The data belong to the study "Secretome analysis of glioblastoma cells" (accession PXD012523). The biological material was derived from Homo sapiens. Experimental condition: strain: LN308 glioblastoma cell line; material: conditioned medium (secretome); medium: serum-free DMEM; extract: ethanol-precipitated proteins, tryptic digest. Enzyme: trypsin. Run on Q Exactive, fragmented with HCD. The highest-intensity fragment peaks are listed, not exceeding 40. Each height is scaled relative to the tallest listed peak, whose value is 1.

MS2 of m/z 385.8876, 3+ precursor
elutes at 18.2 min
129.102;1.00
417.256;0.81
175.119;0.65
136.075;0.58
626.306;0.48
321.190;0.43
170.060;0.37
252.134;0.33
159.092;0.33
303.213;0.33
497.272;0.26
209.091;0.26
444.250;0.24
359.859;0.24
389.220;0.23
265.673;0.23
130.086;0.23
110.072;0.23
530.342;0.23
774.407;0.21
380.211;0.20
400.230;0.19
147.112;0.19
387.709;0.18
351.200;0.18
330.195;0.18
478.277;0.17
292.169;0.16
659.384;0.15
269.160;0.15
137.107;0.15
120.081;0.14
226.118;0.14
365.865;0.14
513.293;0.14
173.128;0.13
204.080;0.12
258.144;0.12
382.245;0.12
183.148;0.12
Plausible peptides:
1. SLVYYLKNR (fairly high, 85%)
Modified residues: none; Molecular formula: C54H86N14O14; Explained intensity: 30%; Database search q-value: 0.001; Source protein: DDB1- and CUL4-associated factor 12 (DCAF12, Q5T6F0); Organism: Homo sapiens; Residues whose order the peaks leave open: S1-L2, V3-Y5, K7-N8
Interpreted peaks: y(1) 175.119, y(3) 417.256, y(4) 530.342, y(4)^2 265.673, y(7)^2 478.277, y(3)-17 400.230, a(2) 173.128, precursor-17^3 380.211, Y immonium 136.075